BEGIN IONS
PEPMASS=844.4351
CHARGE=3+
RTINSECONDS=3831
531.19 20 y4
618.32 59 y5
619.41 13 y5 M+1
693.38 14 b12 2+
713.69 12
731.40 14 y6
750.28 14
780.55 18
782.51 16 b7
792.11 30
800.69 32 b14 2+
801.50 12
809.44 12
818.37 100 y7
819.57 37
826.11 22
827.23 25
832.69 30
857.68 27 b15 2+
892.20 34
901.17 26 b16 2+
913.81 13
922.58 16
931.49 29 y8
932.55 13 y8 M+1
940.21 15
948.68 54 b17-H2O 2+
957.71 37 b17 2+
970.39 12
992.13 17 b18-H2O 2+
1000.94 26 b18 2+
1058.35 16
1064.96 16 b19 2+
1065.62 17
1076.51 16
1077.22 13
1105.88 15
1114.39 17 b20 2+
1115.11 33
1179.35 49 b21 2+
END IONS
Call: RVNAIDLSNTDWSQISLSQVER (90%)
Formula: C107H175N33O38
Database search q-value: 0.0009
Measured neutral mass: 2530.283 Da
Residues whose order the peaks leave open: R1-L7, S8-W12, S13-Q14

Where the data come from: Recorded for this sample: run type: fraction series; organism: Methanosaeta and Candidatus Velamenicoccus archaeovorus (enrichment culture); material: cells; medium: methanogenic medium with limonene as carbon source; extract: 10 000 S pellet (10kS cells); fraction: gel slice 01. Cleaved with trypsin. The instrument in this experiment was LTQ Orbitrap Velos; ions were fragmented by CID. Low-resolution MS/MS; allow 0.5 m/z on fragment masses.